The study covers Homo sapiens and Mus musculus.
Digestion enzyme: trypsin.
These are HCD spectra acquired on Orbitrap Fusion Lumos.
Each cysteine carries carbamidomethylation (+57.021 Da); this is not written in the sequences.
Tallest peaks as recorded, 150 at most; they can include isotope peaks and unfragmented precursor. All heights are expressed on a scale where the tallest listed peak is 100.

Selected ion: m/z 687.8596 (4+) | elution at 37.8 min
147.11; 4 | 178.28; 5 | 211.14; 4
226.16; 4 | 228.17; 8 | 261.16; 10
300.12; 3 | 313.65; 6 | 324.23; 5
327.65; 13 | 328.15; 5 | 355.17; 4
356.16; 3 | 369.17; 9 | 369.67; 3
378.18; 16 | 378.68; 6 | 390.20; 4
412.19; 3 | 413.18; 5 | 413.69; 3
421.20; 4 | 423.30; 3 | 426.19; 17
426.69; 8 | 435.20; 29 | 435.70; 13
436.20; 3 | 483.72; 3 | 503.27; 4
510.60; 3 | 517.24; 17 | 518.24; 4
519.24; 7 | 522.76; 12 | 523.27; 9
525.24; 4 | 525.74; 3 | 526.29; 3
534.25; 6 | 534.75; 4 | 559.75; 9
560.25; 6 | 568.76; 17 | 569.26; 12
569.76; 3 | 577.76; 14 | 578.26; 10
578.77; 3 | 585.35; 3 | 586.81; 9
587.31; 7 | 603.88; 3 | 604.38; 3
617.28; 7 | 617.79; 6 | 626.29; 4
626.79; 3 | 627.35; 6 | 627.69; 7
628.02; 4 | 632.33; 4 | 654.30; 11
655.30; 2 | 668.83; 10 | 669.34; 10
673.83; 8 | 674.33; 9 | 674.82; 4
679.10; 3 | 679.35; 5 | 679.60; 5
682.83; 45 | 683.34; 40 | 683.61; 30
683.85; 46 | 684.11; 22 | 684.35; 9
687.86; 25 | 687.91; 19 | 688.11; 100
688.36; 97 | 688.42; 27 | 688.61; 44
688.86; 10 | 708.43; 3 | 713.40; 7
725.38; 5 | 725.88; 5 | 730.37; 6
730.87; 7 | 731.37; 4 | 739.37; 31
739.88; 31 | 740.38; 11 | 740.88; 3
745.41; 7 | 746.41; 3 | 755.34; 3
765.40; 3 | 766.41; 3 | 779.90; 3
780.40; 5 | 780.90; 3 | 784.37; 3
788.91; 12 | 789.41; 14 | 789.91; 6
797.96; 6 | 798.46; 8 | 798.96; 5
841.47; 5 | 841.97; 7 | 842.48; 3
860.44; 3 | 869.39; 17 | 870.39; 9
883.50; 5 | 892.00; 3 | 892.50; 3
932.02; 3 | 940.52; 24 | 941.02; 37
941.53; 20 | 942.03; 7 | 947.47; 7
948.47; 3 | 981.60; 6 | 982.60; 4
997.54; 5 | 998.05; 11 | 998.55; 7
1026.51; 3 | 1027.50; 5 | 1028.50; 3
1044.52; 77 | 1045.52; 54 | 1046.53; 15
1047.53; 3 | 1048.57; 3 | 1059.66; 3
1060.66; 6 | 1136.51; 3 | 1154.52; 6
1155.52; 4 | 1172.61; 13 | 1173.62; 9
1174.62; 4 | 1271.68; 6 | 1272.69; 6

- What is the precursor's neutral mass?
  2747.409 Da, i.e. (m/z − 1.00728) × 4.

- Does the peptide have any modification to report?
  The answer is no.

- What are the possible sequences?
  RTGSDHTNPTSPLLVKPSDLLEENK
Estimated confidence: 0.99
Also possible: none close

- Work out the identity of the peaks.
  y1 147.11
PL internal 211.14
KP internal 226.16
VK internal 228.17
y2 261.16
PSD internal 300.12
PLL internal 324.23
b6++ 327.65
b6++ M+1 328.15
b7-H2O++ 369.17
b7-H2O++ M+1 369.67
b7++ 378.18
b7++ M+1 378.68
y3 390.20
PLLV internal 423.30
b8-H2O++ 426.19
b8-H2O++ M+1 426.69
b8++ 435.20
b8++ M+1 435.70
b8++ M+2 436.20
b9++ 483.72
b5 517.24
b5 M+1 518.24
y4 519.24
y9++ 522.76
y9++ M+1 523.27
b10-H2O++ 525.24
b10-H2O++ M+1 525.74
PSDLL internal 526.29
b10++ 534.25
b10++ M+1 534.75
b11-H2O++ 568.76
b11-H2O++ M+1 569.26
b11-H2O++ M+2 569.76
b11++ 577.76
b11++ M+1 578.26
b11++ M+2 578.77
y10++ 586.81
y10++ M+1 587.31
b12-H2O++ 617.28
b12-H2O++ M+1 617.79
b12++ 626.29
b12++ M+1 626.79
y17+++ 627.35
y17+++ M+1 627.69
y17+++ M+2 628.02
y5 632.33
b6 654.30
b6 M+1 655.30
b13-H2O++ 673.83
b13-H2O++ M+1 674.33
b13-H2O++ M+2 674.82
b13++ 682.83
b13++ M+1 683.34
p-NH3++++ 683.61
p-NH3++++ M+1 683.85
p-NH3++++ M+2 684.11
p-NH3++++ M+3 684.35
p++++ 687.86
b14-H2O++ 730.37
b14-NH3++ 730.87
b14-NH3++ M+1 731.37
b14++ 739.37
b14++ M+1 739.88
b14++ M+2 740.38
b14++ M+3 740.88
y6 745.41
y6 M+1 746.41
b7 755.34
b15-H2O++ 779.90
b15-NH3++ 780.40
b15-NH3++ M+1 780.90
b15++ 788.91
b15++ M+1 789.41
b15++ M+2 789.91
y14++ 797.96
y14++ M+1 798.46
y14++ M+2 798.96
y15++ 841.47
y15++ M+1 841.97
y15++ M+2 842.48
y7 860.44
b8 869.39
b8 M+1 870.39
y16++ 892.00
y16++ M+1 892.50
y17-NH3++ 932.02
y17++ 940.52
y17++ M+1 941.02
y17++ M+2 941.53
y17++ M+3 942.03
y8 947.47
y8 M+1 948.47
y18++ 997.54
y18++ M+1 998.05
y18++ M+2 998.55
y9-H2O 1026.51
y9-NH3 1027.50
y9-NH3 M+1 1028.50
y9 1044.52
y9 M+1 1045.52
y9 M+2 1046.53
y9 M+3 1047.53
b11-H2O 1136.51
b11 1154.52
b11 M+1 1155.52
y10 1172.61
y10 M+1 1173.62
y10 M+2 1174.62
y11 1271.68
y11 M+1 1272.69

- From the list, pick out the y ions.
  y1, y2, y3, y4, y5, y6, y7, y8, y9, y10, y11, y14, y15, y16, y17 and y18.